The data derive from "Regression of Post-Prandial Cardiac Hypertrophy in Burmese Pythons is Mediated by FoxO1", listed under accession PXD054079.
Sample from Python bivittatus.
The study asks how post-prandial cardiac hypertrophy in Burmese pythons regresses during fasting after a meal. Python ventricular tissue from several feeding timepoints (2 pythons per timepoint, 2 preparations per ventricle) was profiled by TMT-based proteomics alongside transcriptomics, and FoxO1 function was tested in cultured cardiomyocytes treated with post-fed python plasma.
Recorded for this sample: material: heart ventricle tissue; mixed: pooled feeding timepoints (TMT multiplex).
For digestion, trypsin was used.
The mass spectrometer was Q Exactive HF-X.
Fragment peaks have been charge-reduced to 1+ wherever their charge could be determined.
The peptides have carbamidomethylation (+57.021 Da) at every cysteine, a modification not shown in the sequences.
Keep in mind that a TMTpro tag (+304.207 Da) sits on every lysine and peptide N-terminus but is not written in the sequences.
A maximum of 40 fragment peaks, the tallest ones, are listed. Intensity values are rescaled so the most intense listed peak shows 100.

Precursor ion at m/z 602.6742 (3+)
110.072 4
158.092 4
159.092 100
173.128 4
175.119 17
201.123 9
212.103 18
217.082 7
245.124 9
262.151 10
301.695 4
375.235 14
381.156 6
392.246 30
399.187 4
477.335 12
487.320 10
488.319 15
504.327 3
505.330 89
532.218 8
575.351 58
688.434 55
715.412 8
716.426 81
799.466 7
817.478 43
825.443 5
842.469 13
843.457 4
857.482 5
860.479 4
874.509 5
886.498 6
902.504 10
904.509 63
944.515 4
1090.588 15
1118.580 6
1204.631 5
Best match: SLPNWSEISILSR, probability 0.99
Mods: only the fixed ones; Formula: C75[13C]7H133N19[15N]2O24; Precursor error: -0.0 ppm; Intensity explained: 90%; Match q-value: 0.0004; Taxon: Python bivittatus; Order not fixed by the main ion series: none
Annotated peaks:
ion	m/z
y1-NH3+	158.09
W immonium	159.09
int(IS-CO)	173.13
y1+	175.12
int(IS)	201.12
int(PN)	212.10
int(SE)	217.08
y2-NH3+	245.12
y2+	262.15
y3+	375.24
b1+	392.25
a2+	477.34
b2-H2O+	487.32
y4+	488.32
b2+	505.33
y5+	575.35
y6+	688.43
b4+	716.43
y7-H2O+	799.47
y7+	817.48
a5+	874.51
y8-H2O+	886.50
b5+	902.50
y8+	904.51
y9+	1090.59
b7+	1118.58
y10+	1204.63